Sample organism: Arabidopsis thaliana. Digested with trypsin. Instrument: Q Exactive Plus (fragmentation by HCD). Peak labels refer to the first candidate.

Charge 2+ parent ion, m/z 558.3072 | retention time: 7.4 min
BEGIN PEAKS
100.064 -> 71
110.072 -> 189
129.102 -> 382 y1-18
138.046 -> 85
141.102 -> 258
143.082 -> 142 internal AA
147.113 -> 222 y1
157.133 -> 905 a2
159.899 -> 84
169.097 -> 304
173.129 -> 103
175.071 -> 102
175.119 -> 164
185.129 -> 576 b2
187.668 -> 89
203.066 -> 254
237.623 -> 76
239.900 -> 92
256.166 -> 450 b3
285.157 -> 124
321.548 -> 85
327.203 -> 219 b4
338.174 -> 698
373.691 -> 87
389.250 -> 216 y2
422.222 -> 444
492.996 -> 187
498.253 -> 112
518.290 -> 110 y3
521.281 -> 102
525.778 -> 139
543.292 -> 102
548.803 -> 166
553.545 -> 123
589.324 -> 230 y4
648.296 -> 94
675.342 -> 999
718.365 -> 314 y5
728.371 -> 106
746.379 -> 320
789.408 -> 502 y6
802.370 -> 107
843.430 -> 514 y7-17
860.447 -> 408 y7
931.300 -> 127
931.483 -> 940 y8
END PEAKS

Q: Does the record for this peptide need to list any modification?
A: Yes. What should be reported: a diglycine remnant of ubiquitin on K9.

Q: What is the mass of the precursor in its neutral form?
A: Multiplying (m/z − 1.00728) by 2 gives a neutral mass of 1114.600 Da.

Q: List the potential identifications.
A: AIAAAEAEK(gg)K
Assignment confidence: 99%

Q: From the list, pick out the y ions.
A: y1, y2, y3, y4, y5, y6, y7 and y8.